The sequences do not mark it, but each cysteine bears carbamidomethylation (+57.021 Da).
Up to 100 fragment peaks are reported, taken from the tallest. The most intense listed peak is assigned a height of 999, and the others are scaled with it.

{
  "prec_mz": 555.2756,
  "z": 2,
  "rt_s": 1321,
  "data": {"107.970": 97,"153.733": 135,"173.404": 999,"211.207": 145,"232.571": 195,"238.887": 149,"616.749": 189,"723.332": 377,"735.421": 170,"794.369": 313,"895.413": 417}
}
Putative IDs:
  LTTAGCALM[+15.9949]R (confidence 90%)
Calculated mass: 1108.5369 Da
Error: -0.2 ppm
Cleavages seen: 3 of 9
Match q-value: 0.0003
Protein match: methionyl-tRNA formyltransferase (fmt, A0A0D8FVR1)
Protein positions: 157-166
Species: Ferrimicrobium acidiphilum
Order taken from the database: L1-T2, G5-R10
What each peak is:
y6 723.332
y7 794.369
y8 895.413

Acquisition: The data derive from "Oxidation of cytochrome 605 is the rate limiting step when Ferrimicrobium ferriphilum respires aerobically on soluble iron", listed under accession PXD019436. Sample organism: Ferrimicrobium acidiphilum DSM 19497. The sample: strain: DSM 19497; material: cells. Protease for the digest: trypsin. Measured on Orbitrap Fusion (HCD).